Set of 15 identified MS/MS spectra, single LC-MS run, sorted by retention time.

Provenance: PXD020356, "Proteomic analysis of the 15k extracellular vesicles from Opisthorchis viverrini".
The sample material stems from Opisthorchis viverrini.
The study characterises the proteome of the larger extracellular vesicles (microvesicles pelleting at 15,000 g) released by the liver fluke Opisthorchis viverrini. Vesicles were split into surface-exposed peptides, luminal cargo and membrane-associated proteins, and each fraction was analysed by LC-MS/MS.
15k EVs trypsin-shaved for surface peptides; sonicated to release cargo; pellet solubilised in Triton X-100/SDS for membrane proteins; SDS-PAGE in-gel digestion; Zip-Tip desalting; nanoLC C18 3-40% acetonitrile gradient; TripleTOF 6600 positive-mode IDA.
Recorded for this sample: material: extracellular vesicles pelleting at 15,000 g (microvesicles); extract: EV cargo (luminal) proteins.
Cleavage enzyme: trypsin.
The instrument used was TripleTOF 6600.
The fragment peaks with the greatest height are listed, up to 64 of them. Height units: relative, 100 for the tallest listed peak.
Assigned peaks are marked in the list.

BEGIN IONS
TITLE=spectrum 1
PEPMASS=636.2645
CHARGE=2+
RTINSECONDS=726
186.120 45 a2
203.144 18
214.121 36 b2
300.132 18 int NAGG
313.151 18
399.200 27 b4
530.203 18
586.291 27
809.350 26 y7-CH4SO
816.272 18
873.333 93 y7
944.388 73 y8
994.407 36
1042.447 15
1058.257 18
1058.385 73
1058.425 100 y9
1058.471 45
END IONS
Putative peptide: NVNAGGC(cam)M(ox)NYR
Conf.: 0.90
Formula: C49H78N18O18S2
Bond coverage: 3 of 10
Protein's organism: Opisthorchis viverrini
Neutral mass: 1270.514 Da

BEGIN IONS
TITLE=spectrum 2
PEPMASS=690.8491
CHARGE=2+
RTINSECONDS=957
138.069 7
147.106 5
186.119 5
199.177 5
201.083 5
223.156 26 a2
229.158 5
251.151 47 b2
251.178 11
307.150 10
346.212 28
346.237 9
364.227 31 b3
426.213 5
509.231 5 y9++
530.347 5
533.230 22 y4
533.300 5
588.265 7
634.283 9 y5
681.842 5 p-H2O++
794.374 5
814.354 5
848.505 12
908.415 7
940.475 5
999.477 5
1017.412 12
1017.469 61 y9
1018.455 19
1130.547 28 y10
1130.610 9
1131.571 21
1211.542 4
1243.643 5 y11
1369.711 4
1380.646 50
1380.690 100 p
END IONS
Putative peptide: HLIPSAQTPEC(cam)K
Conf.: 0.90
Formula: C59H97N17O19S
Bond coverage: 5 of 11
Neutral mass: 1379.684 Da

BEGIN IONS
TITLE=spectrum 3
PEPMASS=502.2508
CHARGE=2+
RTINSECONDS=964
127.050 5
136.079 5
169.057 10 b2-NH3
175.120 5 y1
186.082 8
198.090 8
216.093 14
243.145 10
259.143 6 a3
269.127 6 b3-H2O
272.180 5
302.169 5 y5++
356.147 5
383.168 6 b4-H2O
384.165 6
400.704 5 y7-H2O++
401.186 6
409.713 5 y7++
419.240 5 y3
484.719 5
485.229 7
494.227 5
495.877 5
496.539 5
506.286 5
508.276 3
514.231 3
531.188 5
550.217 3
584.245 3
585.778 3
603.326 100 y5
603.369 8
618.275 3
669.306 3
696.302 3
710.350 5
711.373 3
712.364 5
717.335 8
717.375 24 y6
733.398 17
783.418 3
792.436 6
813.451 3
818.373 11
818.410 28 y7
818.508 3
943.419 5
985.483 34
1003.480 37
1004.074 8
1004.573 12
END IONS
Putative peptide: ANTNPSFPR
Conf.: 0.98
Formula: C43H66N14O14
Bond coverage: 5 of 8
Protein's organism: Opisthorchis viverrini
Neutral mass: 1002.487 Da

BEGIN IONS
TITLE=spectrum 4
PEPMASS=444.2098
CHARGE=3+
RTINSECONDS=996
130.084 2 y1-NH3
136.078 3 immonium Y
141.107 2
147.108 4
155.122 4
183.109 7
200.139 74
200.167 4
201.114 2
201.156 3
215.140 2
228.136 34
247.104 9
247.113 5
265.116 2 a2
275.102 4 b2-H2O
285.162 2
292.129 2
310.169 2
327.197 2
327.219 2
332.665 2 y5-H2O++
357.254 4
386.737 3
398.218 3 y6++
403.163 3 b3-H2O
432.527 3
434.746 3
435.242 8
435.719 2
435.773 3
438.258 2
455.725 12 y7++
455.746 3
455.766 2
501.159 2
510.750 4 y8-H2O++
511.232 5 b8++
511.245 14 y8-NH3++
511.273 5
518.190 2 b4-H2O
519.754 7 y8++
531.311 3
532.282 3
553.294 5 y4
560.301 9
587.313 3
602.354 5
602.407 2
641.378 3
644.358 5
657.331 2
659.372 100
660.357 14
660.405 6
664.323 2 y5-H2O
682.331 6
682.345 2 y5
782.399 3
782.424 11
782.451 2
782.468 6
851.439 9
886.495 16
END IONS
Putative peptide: EYQDIEDKYK
Conf.: 0.99
Formula: C59H87N13O22
Bond coverage: 6 of 9
Neutral mass: 1329.608 Da

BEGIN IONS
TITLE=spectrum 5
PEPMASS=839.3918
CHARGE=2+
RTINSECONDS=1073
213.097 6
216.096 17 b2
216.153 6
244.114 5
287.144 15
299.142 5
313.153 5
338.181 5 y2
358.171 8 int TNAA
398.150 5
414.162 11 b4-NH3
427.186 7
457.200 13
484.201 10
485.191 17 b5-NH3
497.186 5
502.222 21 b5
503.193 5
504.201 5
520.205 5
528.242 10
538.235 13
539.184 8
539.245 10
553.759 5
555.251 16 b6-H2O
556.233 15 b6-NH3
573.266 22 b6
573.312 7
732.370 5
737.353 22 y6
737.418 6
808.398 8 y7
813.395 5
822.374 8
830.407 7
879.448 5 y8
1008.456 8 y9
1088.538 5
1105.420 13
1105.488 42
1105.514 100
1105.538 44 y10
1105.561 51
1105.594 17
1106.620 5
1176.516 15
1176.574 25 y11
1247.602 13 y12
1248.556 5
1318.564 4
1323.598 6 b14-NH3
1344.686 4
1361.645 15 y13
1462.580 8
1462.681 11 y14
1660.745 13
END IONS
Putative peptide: SQTNAAPEAAANDVYR
Conf.: 0.99
Formula: C69H108N22O27
Bond coverage: 10 of 15
Neutral mass: 1676.769 Da

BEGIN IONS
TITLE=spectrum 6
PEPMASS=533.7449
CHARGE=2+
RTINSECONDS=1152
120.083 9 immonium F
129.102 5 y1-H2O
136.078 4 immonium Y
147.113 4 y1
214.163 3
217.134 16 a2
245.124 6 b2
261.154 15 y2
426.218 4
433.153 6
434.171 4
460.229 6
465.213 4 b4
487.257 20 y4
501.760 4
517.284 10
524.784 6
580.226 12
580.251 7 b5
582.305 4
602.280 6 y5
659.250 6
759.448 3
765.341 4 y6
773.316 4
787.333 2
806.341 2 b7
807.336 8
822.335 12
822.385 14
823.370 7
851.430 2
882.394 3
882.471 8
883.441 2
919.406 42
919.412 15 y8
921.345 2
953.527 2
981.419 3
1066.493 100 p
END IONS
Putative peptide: FPGYDPENK
Conf.: 0.99
Formula: C49H67N11O16
Bond coverage: 7 of 8
Neutral mass: 1065.475 Da

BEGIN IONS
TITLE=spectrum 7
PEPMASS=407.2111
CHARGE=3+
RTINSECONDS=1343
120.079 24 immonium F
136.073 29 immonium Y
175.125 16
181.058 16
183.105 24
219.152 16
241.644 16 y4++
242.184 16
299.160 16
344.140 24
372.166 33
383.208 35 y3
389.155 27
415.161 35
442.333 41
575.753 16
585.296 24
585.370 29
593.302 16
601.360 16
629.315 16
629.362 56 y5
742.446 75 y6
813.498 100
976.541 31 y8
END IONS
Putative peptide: ENYAIFVAHR
Conf.: 0.98
Formula: C56H82N16O15
Bond coverage: 5 of 9
Neutral mass: 1218.611 Da

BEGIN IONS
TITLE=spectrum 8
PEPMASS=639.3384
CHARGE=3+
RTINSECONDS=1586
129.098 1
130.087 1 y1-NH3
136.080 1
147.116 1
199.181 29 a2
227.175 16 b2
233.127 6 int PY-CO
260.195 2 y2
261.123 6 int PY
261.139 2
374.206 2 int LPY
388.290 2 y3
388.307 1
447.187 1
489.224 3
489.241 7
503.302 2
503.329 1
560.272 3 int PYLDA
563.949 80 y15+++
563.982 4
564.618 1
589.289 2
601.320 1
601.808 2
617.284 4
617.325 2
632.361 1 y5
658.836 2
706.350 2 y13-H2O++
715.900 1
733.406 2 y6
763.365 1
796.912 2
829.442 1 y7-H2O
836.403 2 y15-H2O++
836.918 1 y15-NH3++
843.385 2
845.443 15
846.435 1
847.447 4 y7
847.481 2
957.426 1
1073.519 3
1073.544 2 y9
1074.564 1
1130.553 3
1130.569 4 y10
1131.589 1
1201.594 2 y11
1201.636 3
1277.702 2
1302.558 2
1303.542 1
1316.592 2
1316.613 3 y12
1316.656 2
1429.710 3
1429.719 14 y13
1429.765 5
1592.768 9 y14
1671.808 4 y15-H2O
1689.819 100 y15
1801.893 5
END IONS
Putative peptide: LLPYLDAGPENTEDKLK
Conf.: 0.99
Formula: C86H138N20O29
Bond coverage: 12 of 16
Protein's organism: Opisthorchis viverrini
Neutral mass: 1914.993 Da

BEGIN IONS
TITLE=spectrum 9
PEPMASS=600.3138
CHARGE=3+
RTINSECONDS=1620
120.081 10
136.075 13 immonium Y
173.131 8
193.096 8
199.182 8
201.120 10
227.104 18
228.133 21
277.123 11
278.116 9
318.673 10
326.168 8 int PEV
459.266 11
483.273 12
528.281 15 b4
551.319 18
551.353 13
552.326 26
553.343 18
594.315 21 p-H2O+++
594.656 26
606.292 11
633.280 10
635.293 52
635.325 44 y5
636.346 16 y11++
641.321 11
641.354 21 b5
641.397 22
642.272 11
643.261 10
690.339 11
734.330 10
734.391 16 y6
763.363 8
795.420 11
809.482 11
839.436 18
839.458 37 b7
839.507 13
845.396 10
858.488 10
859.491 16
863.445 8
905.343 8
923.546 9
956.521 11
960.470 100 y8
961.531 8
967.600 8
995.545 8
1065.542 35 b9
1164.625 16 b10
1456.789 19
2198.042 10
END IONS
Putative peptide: ERLELPTPEVPEYAR
Conf.: 0.90
Formula: C80H127N21O26
Bond coverage: 5 of 14
Protein's organism: Opisthorchis viverrini
Neutral mass: 1797.920 Da

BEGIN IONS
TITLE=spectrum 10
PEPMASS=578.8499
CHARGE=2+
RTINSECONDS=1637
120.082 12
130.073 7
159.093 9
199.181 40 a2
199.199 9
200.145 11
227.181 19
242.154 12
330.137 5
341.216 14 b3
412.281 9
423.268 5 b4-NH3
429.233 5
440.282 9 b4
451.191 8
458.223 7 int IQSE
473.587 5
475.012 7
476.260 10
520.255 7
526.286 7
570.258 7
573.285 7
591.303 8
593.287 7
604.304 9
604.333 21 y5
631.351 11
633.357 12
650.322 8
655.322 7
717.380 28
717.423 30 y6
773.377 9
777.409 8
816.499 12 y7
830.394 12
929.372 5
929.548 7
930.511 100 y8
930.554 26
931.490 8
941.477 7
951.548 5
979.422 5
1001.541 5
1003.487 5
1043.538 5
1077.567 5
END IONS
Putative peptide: LINVIQSELK
Conf.: 0.90
Formula: C52H93N13O16
Bond coverage: 4 of 9
Neutral mass: 1155.685 Da

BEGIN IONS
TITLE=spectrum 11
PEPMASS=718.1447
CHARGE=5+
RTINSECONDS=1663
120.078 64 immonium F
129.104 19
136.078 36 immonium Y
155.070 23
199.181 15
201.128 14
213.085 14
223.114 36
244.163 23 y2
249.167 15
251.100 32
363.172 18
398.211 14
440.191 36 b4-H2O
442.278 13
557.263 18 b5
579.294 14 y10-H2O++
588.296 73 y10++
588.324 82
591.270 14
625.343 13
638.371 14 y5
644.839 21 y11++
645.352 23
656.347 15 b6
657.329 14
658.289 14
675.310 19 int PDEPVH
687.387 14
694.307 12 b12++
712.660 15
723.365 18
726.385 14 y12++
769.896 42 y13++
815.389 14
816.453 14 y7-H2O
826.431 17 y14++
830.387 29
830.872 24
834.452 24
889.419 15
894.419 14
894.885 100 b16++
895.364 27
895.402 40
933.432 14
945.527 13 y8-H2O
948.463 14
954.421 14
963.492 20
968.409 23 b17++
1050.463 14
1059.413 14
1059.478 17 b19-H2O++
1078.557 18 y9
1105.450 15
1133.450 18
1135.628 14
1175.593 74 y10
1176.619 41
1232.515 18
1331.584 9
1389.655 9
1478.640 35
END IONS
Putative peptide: C(cam)PTVVVDESDREGTNEFLSYLPDEPVHEKPK
Conf.: 0.90
Formula: C156H240N40O55S
Bond coverage: 12 of 30
Neutral mass: 3585.687 Da

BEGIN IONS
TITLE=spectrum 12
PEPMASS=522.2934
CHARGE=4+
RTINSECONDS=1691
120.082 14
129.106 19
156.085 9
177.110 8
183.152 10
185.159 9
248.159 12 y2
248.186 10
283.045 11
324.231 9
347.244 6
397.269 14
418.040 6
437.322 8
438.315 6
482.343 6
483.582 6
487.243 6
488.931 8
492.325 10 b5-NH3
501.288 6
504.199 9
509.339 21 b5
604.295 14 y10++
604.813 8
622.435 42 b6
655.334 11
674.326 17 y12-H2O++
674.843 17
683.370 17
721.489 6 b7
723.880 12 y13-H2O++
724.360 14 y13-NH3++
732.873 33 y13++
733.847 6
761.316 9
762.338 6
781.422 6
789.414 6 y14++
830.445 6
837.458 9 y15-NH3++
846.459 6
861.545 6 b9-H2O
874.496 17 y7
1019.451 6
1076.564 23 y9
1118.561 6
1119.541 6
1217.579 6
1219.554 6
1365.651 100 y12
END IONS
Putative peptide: GKPIILVGTMSDLREEVTK
Conf.: 0.90
Formula: C91H160N24O29S
Bond coverage: 7 of 18
Protein's organism: Opisthorchis viverrini
Neutral mass: 2085.144 Da

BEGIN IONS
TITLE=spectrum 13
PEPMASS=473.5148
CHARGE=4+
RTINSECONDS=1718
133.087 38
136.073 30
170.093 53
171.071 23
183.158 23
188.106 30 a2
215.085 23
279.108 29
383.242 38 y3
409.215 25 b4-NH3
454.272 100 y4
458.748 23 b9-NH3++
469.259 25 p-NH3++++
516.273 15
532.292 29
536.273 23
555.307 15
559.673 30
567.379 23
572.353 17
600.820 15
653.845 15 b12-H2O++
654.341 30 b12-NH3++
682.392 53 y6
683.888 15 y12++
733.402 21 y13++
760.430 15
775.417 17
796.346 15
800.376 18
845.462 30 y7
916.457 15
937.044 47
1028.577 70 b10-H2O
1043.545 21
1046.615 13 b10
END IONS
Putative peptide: QSPLVSHLALYDIAHVK
Conf.: 0.90
Formula: C87H139N23O24
Bond coverage: 6 of 16
Protein's organism: Opisthorchis viverrini
Neutral mass: 1890.030 Da

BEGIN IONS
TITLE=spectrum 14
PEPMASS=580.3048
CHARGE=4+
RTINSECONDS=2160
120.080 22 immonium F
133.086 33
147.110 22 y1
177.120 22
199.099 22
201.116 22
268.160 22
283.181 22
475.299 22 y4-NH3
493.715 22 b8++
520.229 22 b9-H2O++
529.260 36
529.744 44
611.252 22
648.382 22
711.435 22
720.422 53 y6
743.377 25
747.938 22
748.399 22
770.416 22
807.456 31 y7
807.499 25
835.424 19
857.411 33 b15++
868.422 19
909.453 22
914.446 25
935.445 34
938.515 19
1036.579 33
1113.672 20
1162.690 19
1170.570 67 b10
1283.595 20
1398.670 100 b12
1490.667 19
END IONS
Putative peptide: FRAEHEESALLDLSDLVFVK
Conf.: 0.90
Formula: C105H164N26O33
Bond coverage: 7 of 19
Neutral mass: 2317.190 Da

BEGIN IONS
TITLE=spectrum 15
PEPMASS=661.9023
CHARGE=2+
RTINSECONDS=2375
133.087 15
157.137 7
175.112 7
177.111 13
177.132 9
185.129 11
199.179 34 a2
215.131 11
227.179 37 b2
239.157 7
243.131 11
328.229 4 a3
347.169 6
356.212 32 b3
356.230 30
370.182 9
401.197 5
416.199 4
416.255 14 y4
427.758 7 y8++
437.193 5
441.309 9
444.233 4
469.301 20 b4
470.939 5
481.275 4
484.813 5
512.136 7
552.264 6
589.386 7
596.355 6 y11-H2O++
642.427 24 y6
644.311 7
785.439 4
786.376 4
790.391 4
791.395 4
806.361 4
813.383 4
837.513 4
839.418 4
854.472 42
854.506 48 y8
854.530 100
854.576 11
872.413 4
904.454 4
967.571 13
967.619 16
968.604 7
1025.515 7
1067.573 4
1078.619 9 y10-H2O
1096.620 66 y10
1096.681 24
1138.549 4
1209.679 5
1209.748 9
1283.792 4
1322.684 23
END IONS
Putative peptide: ILELPDLLGAIR
Conf.: 0.90
Formula: C61H107N15O17
Bond coverage: 5 of 11
Protein's organism: Opisthorchis viverrini
Neutral mass: 1321.790 Da